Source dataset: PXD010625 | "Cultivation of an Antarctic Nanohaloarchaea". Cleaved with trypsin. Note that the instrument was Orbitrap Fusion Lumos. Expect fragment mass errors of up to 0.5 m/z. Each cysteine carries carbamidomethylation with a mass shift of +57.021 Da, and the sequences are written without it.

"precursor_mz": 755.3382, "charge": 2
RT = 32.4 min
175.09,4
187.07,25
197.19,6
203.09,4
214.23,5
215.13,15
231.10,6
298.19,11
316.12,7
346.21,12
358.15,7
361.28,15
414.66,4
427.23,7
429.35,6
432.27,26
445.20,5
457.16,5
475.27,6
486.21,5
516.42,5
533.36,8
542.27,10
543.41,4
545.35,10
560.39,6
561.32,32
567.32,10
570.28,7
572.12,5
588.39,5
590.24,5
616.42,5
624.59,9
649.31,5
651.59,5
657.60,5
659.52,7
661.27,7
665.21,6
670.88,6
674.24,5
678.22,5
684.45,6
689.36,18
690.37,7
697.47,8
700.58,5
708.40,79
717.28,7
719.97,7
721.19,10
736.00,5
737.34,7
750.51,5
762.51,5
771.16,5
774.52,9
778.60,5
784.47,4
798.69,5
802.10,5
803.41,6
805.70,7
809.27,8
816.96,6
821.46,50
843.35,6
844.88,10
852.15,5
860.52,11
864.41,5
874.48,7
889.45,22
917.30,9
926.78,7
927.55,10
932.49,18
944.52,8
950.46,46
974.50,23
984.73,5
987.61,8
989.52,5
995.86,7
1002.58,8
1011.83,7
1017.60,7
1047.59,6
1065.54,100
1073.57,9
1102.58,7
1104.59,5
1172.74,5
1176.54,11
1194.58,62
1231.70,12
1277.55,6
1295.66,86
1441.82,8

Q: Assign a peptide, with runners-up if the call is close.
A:
* DVTEDELFEAGER [confident, 99%]

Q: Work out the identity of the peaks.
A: 175.09 (y1+), 187.07 (a2+), 197.19 (b2-H2O+), 215.13 (b2+), 298.19 (b3-H2O+), 316.12 (b3+), 361.28 (y3+), 427.23 (b4-H2O+), 432.27 (y4+), 445.20 (b4+), 533.36 (y9++), 542.27 (b5-H2O+), 543.41 (b5-H2O+ isotope), 560.39 (b5+), 561.32 (y5+), 661.27 (a6+), 689.36 (b6+), 708.40 (y6+), 784.47 (b7-H2O+), 803.41 (y7-H2O+), 821.46 (y7+), 932.49 (y8-H2O+), 950.46 (y8+), 1047.59 (y9-H2O+), 1065.54 (y9+), 1176.54 (y10-H2O+), 1194.58 (y10+), 1277.55 (y11-H2O+), 1295.66 (y11+)

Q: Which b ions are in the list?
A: b2, b3, b4, b5 and b6.